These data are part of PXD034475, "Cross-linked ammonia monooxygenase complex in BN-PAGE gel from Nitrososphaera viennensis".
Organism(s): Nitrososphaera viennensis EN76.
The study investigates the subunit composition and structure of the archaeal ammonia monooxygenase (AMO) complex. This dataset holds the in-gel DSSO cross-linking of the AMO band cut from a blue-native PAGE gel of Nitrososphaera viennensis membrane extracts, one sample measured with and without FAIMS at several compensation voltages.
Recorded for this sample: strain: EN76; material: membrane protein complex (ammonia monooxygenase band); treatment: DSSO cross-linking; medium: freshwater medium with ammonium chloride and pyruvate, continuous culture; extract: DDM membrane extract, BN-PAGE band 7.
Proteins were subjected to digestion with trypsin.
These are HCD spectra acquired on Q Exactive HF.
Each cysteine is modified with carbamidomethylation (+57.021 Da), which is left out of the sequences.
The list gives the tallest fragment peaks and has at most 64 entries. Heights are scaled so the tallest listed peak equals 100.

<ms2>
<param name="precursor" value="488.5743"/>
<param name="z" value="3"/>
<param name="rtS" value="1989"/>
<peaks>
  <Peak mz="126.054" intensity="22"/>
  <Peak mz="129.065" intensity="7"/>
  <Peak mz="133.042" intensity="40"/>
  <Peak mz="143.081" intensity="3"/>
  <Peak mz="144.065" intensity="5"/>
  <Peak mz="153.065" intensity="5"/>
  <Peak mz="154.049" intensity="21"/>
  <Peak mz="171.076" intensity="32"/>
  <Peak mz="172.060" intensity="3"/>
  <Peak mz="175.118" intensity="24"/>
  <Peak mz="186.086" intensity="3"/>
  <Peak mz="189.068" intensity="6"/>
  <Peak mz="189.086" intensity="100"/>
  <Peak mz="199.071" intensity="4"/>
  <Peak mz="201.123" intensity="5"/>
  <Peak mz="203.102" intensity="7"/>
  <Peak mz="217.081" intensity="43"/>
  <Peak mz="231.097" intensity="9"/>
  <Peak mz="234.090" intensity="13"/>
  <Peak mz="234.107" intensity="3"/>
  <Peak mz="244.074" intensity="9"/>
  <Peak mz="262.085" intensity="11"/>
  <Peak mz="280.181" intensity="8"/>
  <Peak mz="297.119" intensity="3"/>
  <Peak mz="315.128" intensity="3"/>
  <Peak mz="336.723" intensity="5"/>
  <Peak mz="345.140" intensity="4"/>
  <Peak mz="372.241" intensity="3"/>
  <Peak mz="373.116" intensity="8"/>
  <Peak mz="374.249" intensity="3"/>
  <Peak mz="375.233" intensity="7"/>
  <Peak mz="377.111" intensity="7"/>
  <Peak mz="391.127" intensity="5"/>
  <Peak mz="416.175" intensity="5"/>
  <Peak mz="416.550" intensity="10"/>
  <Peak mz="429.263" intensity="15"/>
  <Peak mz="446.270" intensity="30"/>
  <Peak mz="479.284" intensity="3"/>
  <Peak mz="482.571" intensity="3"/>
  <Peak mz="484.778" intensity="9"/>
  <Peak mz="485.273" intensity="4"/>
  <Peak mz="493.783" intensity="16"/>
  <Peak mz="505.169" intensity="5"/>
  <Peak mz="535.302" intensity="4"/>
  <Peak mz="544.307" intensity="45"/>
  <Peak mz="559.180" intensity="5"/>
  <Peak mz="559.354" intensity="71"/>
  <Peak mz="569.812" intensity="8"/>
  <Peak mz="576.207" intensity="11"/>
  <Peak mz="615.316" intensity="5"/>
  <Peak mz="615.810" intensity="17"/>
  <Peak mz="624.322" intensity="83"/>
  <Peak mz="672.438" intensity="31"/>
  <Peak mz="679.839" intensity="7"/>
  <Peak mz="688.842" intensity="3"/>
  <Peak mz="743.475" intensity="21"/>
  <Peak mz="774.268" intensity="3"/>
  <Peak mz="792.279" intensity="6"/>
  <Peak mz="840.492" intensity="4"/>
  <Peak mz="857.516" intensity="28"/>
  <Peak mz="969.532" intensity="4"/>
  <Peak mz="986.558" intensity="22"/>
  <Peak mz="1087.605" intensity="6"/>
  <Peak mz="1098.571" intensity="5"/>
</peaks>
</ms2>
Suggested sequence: no reliable match